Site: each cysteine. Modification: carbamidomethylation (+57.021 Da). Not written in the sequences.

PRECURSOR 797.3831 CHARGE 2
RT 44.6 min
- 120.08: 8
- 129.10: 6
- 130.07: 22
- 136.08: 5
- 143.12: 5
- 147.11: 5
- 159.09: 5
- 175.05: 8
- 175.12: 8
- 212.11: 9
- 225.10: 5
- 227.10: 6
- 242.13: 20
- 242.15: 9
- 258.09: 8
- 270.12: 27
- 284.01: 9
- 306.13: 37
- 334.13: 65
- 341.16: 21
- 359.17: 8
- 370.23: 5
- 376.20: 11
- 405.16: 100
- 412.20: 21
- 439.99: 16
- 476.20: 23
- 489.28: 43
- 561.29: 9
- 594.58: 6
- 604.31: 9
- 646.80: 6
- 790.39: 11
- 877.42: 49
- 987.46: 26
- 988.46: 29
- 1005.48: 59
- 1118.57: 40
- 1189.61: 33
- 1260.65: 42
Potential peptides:
* M(ox)WAAIQSWDINSR (prob. 0.99)
Elemental formula: C70H104N20O21S
Calculated mass: 1592.7406 Da
Precursor mass error: +7.0 ppm
Matched intensity: 81%
Bonds covered: 10 of 12
Source protein: Protein zer-1 homolog (ZER1, Q7Z7L7)
Protein's organism: Homo sapiens
Neutral mass: 1592.752 Da
Residues whose order the peaks leave open: M1-W2, N11-S12
Ion assignments: 405.16 b3+, 334.13 b2+, 1005.48 y8+, 877.42 y7+, 489.28 y4+, 1260.65 y11+, 1118.57 y9+, 306.13 a2+, 1189.61 y10+, 988.46 y8-NH3+, 270.12 b2-CH4SO+, 987.46 y8-H2O+, 476.20 b4+, 412.20 b4-CH4SO+, 341.16 b3-CH4SO+, 790.39 y6+, 376.20 y3+, 604.31 y5+, 242.15 internal IQ, 175.12 y1+, 359.17 y3-NH3+, 159.09 imm W

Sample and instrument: Source organism: Homo sapiens. The digest was prepared with trypsin. Method used for fragmentation: HCD.